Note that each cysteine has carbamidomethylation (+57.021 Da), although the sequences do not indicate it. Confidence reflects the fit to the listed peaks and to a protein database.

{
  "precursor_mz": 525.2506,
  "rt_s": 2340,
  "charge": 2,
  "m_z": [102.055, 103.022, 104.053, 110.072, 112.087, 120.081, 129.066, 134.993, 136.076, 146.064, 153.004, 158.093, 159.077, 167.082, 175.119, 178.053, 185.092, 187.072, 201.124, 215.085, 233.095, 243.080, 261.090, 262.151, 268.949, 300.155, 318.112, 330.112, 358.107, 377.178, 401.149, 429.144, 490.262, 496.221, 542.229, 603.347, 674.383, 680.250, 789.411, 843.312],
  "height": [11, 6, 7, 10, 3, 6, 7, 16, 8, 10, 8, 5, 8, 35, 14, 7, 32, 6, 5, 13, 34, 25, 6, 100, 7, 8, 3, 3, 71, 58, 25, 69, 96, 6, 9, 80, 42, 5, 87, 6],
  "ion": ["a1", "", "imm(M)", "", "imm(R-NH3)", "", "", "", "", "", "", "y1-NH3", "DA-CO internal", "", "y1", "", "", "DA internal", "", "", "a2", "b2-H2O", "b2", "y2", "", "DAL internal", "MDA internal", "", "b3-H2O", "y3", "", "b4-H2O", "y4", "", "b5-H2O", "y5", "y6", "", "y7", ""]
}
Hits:
1. EMDALIN(deam)SR [almost certain]
Chemical formula: C42H72N12O17S; Share of listed intensity explained: 77%; Cleavages seen: 7 of 8; From protein: Zinc finger protein with KRAB and SCAN domains 2 (ZKSCAN2, Q63HK3); Species: Homo sapiens; Precursor neutral mass: 1048.487 Da

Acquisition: The sample was sourced from Homo sapiens. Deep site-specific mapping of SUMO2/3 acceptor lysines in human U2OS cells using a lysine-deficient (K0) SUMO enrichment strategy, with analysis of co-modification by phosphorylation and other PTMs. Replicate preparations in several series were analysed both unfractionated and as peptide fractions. The sample: strain: U2OS; material: cells; method: Q Exactive HF; fraction: F1. Protein digestion was performed with trypsin. The technique used to fragment the peptides was HCD.